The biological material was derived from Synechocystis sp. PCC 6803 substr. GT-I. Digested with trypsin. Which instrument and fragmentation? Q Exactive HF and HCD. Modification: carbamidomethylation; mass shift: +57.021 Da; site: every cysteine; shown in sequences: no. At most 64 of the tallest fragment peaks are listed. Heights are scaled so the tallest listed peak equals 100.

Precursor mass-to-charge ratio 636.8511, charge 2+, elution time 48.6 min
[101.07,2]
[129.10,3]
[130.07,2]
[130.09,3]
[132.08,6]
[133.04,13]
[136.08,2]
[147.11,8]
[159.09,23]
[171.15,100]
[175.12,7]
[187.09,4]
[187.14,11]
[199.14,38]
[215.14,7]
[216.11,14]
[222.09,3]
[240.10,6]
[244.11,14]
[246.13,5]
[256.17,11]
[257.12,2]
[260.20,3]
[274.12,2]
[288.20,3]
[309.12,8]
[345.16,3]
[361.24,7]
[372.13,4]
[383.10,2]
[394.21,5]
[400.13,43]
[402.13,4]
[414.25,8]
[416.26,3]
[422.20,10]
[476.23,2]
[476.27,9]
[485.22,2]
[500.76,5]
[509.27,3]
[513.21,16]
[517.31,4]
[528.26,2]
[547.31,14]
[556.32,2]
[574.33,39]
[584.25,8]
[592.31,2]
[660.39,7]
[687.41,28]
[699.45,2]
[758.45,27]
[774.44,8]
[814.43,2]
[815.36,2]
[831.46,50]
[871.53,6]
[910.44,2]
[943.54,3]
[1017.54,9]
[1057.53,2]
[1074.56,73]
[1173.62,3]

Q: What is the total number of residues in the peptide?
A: Residue count: 12.

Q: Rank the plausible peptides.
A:
- VVGWGNLAN[Deamidated]TIK, probability 0.99

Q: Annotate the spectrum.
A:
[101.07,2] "n/a"
[129.10,3] "y1-H2O"
[130.07,2] "n/a"
[130.09,3] "y1-NH3"
[132.08,6] "n/a"
[133.04,13] "n/a"
[136.08,2] "n/a"
[147.11,8] "y1"
[159.09,23] "Imm-W"
[171.15,100] "a2"
[175.12,7] "n/a"
[187.09,4] "n/a"
[187.14,11] "int. TI-CO"
[199.14,38] "b2"
[215.14,7] "int. TI"
[216.11,14] "int. GW-CO"
[222.09,3] "n/a"
[240.10,6] "n/a"
[244.11,14] "int. GW"
[246.13,5] "n/a"
[256.17,11] "b3"
[257.12,2] "n/a"
[260.20,3] "y2"
[274.12,2] "n/a"
[288.20,3] "n/a"
[309.12,8] "n/a"
[345.16,3] "n/a"
[361.24,7] "y3"
[372.13,4] "n/a"
[383.10,2] "n/a"
[394.21,5] "n/a"
[400.13,43] "n/a"
[402.13,4] "n/a"
[414.25,8] "n/a"
[416.26,3] "n/a"
[422.20,10] "n/a"
[476.23,2] "n/a"
[476.27,9] "y4"
[485.22,2] "n/a"
[500.76,5] "y9-NH3^2"
[509.27,3] "y9^2"
[513.21,16] "n/a"
[517.31,4] "n/a"
[528.26,2] "n/a"
[547.31,14] "y5"
[556.32,2] "n/a"
[574.33,39] "n/a"
[584.25,8] "n/a"
[592.31,2] "n/a"
[660.39,7] "y6"
[687.41,28] "n/a"
[699.45,2] "n/a"
[758.45,27] "n/a"
[774.44,8] "y7"
[814.43,2] "y8-NH3"
[815.36,2] "n/a"
[831.46,50] "y8"
[871.53,6] "n/a"
[910.44,2] "n/a"
[943.54,3] "n/a"
[1017.54,9] "y9"
[1057.53,2] "y10-NH3"
[1074.56,73] "y10"
[1173.62,3] "y11"